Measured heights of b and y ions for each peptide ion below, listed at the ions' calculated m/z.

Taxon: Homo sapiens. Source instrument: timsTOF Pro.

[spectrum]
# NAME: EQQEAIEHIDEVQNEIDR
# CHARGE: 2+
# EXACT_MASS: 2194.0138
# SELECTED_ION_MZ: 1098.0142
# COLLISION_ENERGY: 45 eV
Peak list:
(386.167 1000) (b3+)
(532.273 897) (y4+)
(586.247 906) (b5+)
(965.432 846) (b8+)
(1002.485 624) (y8+)
(1078.516 752) (b9+)
(1117.512 487) (y9+)
(1193.543 385) (b10+)
(1230.596 479) (y10+)
(1421.654 197) (b12+)

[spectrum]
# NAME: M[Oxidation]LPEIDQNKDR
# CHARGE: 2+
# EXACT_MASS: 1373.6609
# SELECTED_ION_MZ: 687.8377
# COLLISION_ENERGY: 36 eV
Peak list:
(660.342 476) (y5+)
(775.369 381) (y6+)
(888.453 848) (y7+)
(1114.549 1000) (y9+)
(1227.633 171) (y10+)

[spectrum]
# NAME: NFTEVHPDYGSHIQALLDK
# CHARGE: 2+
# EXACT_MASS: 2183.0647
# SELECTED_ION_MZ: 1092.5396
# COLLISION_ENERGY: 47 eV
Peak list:
(492.209 598) (b4+)
(591.277 696) (b5+)
(687.404 618) (y6+)
(728.336 1000) (b6+)
(1103.479 461) (b9+)
(1244.663 323) (y11+)
(1456.743 647) (y13+)

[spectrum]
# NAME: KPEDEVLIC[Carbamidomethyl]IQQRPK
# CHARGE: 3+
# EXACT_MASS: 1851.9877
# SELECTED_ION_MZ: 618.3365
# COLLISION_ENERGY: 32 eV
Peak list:
(226.155 299) (b2+)
(328.696 332) (y5++)
(385.238 291) (y6++)
(400.267 259) (y3+)
(406.213 509) (b7++)
(465.253 132) (y7++)
(470.225 310) (b4+)
(528.325 234) (y4+)
(599.267 159) (b5+)
(599.313 183) (b10++)
(627.871 286) (y10++)
(656.384 1000) (y5+)
(698.336 267) (b6+)
(749.906 248) (y12++)
(769.468 280) (y6+)
(805.422 439) (b13++)
(811.420 391) (b7+)
(814.427 27) (y13++)
(862.954 358) (y14++)
(924.504 259) (b8+)
(929.499 523) (y7+)
(1042.583 272) (y8+)
(1084.534 259) (b9+)
(1155.667 191) (y9+)
(1325.677 229) (b11+)

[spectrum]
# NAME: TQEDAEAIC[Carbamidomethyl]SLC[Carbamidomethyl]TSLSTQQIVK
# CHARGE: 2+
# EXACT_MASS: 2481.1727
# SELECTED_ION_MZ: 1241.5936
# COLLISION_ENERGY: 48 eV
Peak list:
(545.220 960) (b5+)
(615.382 710) (y5+)
(674.263 790) (b6+)
(858.384 974) (b8+)
(1003.578 1000) (y9+)
(1018.415 118) (b9+)
(1264.657 816) (y11+)

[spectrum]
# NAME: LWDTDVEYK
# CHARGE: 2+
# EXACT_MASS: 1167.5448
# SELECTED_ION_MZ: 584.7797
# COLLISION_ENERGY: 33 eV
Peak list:
(310.176 1000) (y2+)
(439.219 1000) (y3+)
(538.287 854) (y4+)
(653.314 1000) (y5+)
(754.362 973) (y6+)
(869.389 840) (y7+)
(1055.468 1000) (y8+)

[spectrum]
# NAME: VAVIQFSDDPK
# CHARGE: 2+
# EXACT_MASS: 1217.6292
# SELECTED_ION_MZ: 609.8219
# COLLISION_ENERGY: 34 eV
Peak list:
(244.166 502) (y2+)
(270.181 137) (b3+)
(359.193 309) (y3+)
(383.265 325) (b4+)
(474.219 160) (y4+)
(511.324 135) (b5+)
(561.251 602) (y5+)
(658.392 307) (b6+)
(708.320 661) (y6+)
(836.378 1000) (y7+)
(949.463 710) (y8+)
(975.478 114) (b9+)
(1048.531 229) (y9+)
(1072.531 153) (b10+)
(1119.568 101) (y10+)

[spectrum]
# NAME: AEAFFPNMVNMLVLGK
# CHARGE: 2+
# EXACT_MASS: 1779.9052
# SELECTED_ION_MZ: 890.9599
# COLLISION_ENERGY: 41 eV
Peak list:
(204.134 1000) (y2+)
(272.124 760) (b3+)
(317.218 760) (y3+)
(416.287 431) (y4+)
(419.193 733) (b4+)
(566.261 527) (b5+)
(774.454 603) (y7+)
(777.357 486) (b7+)
(1004.563 596) (y9+)
(1215.659 527) (y11+)
(1362.727 562) (y12+)
(1509.796 308) (y13+)

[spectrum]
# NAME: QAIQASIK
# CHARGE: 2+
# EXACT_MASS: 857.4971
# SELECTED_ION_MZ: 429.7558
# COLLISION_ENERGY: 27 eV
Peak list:
(347.229 76) (y3+)
(418.266 874) (y4+)
(512.283 504) (b5+)
(546.325 1000) (y5+)
(659.409 378) (y6+)
(730.446 773) (y7+)

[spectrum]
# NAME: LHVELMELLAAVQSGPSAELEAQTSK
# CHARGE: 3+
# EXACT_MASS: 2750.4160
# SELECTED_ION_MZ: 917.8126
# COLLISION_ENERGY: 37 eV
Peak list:
(350.219 323) (b3+)
(426.718 718) (b7++)
(534.288 400) (y5+)
(539.802 618) (b9++)
(575.320 676) (b10++)
(580.793 1000) (y11++)
(609.304 653) (y12++)
(610.839 724) (b11++)
(660.373 665) (b12++)
(716.849 571) (y14++)
(723.386 435) (b6+)
(767.919 471) (b14++)
(776.415 465) (y7+)
(852.428 418) (b7+)
(905.457 477) (y8+)
(965.512 353) (b8+)
(976.495 312) (y9+)
(988.512 129) (b19++)
(1078.597 835) (b9+)
(1149.634 282) (b10+)
(1160.579 559) (y11+)
(1217.601 465) (y12+)
(1220.671 153) (b11+)
(1304.633 288) (y13+)

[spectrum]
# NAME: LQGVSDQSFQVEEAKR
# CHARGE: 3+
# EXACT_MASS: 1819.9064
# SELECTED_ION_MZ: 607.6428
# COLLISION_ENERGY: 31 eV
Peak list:
(242.150 636) (b2+)
(303.214 579) (y2+)
(374.251 872) (y3+)
(503.294 543) (y4+)
(503.769 264) (y8++)
(600.299 957) (b6+)
(611.315 329) (y10++)
(632.336 807) (y5+)
(668.828 986) (y11++)
(712.344 964) (y12++)
(731.405 579) (y6+)
(790.389 371) (y14++)
(859.463 179) (y7+)
(1006.532 150) (y8+)
(1093.564 407) (y9+)
(1221.622 593) (y10+)
(1336.649 200) (y11+)
(1423.681 1000) (y12+)

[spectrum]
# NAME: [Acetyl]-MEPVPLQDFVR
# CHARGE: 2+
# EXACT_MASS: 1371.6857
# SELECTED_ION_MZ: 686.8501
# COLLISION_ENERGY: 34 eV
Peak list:
(664.341 910) (y5+)
(874.478 559) (y7+)
(973.547 811) (y8+)
(1070.599 1000) (y9+)
(1199.642 406) (y10+)

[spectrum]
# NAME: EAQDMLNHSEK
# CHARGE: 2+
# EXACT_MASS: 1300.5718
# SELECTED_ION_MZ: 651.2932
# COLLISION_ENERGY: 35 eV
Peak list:
(363.187 793) (y3+)
(444.173 689) (b4+)
(500.246 500) (y4+)
(614.289 1000) (y5+)
(727.373 414) (y6+)
(858.414 811) (y7+)
(973.441 612) (y8+)
(1101.499 379) (y9+)
(1155.474 517) (b10+)